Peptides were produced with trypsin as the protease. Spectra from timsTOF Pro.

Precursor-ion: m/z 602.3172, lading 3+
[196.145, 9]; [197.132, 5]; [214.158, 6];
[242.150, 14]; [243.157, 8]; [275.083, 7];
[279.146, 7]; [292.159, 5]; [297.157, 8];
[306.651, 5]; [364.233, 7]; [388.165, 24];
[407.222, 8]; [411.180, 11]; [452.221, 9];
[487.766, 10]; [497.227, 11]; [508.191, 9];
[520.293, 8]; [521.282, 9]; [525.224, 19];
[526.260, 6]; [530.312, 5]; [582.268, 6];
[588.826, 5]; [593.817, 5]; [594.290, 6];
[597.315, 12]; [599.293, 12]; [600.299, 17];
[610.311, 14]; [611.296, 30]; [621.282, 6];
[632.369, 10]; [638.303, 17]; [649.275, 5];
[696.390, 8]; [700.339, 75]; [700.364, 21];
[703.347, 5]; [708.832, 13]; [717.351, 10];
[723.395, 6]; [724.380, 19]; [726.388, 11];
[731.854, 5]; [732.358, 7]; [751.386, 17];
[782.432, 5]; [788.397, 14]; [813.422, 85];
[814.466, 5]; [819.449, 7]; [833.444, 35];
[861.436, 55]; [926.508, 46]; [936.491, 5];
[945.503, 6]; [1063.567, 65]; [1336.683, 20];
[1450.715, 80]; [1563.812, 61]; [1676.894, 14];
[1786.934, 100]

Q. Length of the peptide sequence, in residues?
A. It contains 14 residues.

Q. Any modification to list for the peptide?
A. Yes, specifically carbamidomethylation on C5.

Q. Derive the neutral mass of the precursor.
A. 1803.930 Da, where the mass equals 3 times (m/z − 1.00728).

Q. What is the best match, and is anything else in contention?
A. QLLNC[+57.0215]LHIITFYNR - confident

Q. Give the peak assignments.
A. 452.221: y3; 599.293: y4; 700.339: y5; 813.422: y6; 407.222: y6^2; 926.508: y7; 1063.567: y8; 588.826: y9^2; 1336.683: y10; 1450.715: y11; 1563.812: y12; 1676.894: y13; 242.150: b2; 582.268: y4-NH3; 717.351: y11-NH3^2; 611.296: b5-H2O; 724.380: b6-H2O; 861.436: b7-H2O; 487.766: b8-H2O^2; 214.158: a2; 275.083: int NC[+57.0215]; 364.233: int LHI; 388.165: int LNC[+57.0215]; 411.180: int C[+57.0215]LH; 525.224: int NC[+57.0215]LH

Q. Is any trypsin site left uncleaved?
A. Count: 0.

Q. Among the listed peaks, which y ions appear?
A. y3, y4, y5, y6, y7, y8, y9, y10, y11, y12 and y13.

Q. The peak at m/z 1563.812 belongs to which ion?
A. The signal at m/z 1563.812 is annotated y12: the last 12 residues (LNCLHIITFYNR), charge 1+.

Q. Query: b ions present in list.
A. b2.